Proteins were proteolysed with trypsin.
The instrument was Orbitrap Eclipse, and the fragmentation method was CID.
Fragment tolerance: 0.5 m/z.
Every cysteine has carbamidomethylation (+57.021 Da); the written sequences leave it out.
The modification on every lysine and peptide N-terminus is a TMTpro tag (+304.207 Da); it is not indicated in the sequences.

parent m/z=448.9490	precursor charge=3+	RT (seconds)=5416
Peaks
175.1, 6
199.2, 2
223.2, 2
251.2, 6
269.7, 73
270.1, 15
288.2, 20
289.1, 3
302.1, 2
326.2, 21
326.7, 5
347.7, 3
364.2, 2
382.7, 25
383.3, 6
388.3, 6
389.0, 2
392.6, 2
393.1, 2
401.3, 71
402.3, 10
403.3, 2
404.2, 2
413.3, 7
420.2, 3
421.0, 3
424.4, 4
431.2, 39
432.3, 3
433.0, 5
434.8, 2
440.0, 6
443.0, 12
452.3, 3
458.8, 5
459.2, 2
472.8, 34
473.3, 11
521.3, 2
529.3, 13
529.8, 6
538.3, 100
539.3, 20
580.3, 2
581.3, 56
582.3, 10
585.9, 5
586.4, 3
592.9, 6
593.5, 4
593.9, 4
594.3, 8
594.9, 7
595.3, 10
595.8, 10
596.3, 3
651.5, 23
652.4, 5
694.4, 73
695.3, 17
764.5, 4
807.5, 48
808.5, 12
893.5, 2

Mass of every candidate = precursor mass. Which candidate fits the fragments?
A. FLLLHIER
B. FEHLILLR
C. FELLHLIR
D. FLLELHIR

C: FELLHLIR. b and y ion matches: 5 for A, 11 for B, 17 for C and 9 for D.

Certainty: near certain
Identified fragments: 175.1 (y_1), 269.7 (y_4^2), 288.2 (y_2), 326.2 (y_5^2), 382.7 (y_6^2), 401.3 (y_3), 402.3 (y_3 M+1), 404.2 (b_4^2), 424.4 (a_1), 443.0 (precursor-H2O^3), 452.3 (b_1), 472.8 (b_5^2), 529.3 (b_6^2), 538.3 (y_4), 539.3 (y_4 M+1), 581.3 (b_2), 582.3 (b_2 M+1), 585.9 (b_7^2), 651.5 (y_5), 652.4 (y_5 M+1), 694.4 (b_3), 695.3 (b_3 M+1), 764.5 (y_6), 807.5 (b_4), 808.5 (b_4 M+1), 893.5 (y_7)